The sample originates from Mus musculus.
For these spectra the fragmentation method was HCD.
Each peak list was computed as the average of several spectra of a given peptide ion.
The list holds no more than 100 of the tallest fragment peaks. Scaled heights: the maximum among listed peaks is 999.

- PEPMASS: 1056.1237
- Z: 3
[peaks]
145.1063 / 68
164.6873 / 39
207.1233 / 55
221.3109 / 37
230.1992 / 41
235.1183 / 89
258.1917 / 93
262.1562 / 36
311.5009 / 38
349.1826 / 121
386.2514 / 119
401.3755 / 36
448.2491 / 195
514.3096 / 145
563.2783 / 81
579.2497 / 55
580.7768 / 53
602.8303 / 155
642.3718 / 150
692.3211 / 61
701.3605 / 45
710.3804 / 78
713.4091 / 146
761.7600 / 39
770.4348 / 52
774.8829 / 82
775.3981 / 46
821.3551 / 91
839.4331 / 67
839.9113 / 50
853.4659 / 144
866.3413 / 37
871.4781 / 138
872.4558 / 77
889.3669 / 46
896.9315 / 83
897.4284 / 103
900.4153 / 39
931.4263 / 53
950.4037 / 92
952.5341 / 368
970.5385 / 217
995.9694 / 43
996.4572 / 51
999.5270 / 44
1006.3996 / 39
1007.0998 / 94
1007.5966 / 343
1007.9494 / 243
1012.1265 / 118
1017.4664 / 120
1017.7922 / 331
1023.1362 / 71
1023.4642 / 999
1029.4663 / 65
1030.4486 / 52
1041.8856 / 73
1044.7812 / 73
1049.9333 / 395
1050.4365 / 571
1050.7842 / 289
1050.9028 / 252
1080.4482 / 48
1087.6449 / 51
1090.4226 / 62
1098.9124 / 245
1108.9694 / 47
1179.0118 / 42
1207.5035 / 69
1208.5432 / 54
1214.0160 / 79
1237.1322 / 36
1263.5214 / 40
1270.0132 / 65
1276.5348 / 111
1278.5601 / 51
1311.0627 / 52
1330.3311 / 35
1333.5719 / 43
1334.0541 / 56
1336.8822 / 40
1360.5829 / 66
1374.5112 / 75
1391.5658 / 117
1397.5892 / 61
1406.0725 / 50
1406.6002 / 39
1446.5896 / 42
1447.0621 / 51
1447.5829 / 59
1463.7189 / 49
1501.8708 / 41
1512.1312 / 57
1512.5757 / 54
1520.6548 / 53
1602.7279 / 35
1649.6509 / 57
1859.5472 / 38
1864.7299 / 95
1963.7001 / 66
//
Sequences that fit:
1. (itraq4)-IQQQAGTVPHSQEEDS(ph)QEEEEDVSSR 99%
Chemical formula: C121[13C]3H197N37[15N]O57P; Monoisotopic mass: 3165.3493 Da; Share of listed intensity explained: 65%; Order taken from the database: P9-H10, S11-Q12, Q17-E18, S25-R26
Peak annotations: cleaved tag 145.1063 | int PH-CO 207.1233 | a(1) 230.1992 | int PH 235.1183 | b(1) 258.1917 | y(2) 262.1562 | y(3) 349.1826 | b(2) 386.2514 | y(4) 448.2491 | b(3) 514.3096 | y(5) 563.2783 | int PHSQE 579.2497 | b(10)²⁺ 602.8303 | b(4) 642.3718 | y(6) 692.3211 | b(12)-H2O²⁺ 701.3605 | b(12)²⁺ 710.3804 | b(5) 713.4091 | b(6) 770.4348 | b(13)²⁺ 774.8829 | y(7) 821.3551 | b(14)²⁺ 839.4331 | b(7)-H2O 853.4659 | b(7) 871.4781 | y(15)-H3PO4²⁺ 889.3669 | b(15)²⁺ 896.9315 | b(15)²⁺ iso1 897.4284 | b(16)-H3PO4²⁺ 931.4263 | y(8) 950.4037 | b(8)-H2O 952.5341 | b(8) 970.5385 | parent-H3PO4³⁺ 1023.4642 | y(17)-NH3²⁺ 1041.8856 | y(18)-H3PO4²⁺ 1049.9333 | parent-NH3³⁺ 1050.4365 | parent-NH3³⁺ iso1 1050.7842 | y(18)-NH3²⁺ 1090.4226 | y(18)²⁺ 1098.9124 | b(18)²⁺ 1108.9694 | y(10) 1207.5035 | y(22)-H3PO4²⁺ 1214.0160 | y(11)-H3PO4 1276.5348 | b(22)-H3PO4²⁺ 1311.0627 | b(23)-H3PO4²⁺ 1360.5829 | y(11) 1374.5112 | y(12)-H3PO4 1391.5658 | y(25)-H3PO4²⁺ 1406.0725 | y(25)-NH3²⁺ 1446.5896 | y(14)-H3PO4 1649.6509 | y(16)-H3PO4 1864.7299